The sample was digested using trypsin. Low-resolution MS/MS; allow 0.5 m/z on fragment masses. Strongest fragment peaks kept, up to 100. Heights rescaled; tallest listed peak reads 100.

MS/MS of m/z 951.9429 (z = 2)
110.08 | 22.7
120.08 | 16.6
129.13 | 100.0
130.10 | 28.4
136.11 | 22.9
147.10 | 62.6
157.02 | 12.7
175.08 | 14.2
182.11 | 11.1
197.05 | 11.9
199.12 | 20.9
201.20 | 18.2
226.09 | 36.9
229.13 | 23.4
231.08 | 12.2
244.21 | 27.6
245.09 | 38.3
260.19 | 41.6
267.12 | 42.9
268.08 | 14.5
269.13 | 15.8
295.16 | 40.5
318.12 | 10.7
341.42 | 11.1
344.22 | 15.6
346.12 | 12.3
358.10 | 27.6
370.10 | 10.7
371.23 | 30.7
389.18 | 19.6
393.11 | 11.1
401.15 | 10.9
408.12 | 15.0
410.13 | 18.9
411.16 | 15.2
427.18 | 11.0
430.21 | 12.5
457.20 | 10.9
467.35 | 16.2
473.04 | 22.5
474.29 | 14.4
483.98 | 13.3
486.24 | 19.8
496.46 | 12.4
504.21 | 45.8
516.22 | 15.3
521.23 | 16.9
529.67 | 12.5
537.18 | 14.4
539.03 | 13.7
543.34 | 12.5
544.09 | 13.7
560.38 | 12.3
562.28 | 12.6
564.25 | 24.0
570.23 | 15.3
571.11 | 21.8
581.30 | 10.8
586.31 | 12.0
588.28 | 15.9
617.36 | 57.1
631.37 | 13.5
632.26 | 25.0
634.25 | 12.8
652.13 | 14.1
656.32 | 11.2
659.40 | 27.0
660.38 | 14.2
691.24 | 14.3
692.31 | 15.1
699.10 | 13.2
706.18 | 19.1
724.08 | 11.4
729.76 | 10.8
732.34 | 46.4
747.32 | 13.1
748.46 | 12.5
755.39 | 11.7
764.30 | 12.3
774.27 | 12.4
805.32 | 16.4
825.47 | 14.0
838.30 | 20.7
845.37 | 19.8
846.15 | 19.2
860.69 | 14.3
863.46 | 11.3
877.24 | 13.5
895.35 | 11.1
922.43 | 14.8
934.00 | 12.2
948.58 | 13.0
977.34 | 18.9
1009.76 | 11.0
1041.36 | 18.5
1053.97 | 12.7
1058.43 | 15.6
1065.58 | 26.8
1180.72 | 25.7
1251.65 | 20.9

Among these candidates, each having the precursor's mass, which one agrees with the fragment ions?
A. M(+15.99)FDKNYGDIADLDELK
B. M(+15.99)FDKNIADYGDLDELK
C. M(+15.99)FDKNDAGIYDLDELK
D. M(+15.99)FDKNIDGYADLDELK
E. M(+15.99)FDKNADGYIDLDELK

Option: E; peptide: M(+15.99)FDKNADGYIDLDELK. Matches among the b and y ions: 14 for A, 14 for B, 16 for C, 15 for D and 20 for E.

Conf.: high, 99%
Labelled peaks:
mz,ion
129.13,y1-18
147.10,y1
617.36,y5
732.34,y6
504.21,y4
267.12,a2
260.19,y2
295.16,b2
371.23,y3-18
1065.58,y9
1180.72,y10
136.11,Imm-Y
1251.65,y11
838.30,b7
845.37,y7
486.24,y4-18
389.18,y3
410.13,b3
1041.36,b9-17
521.23,b4-17
1058.43,b9
652.13,b5
634.25,b5-18
895.35,b8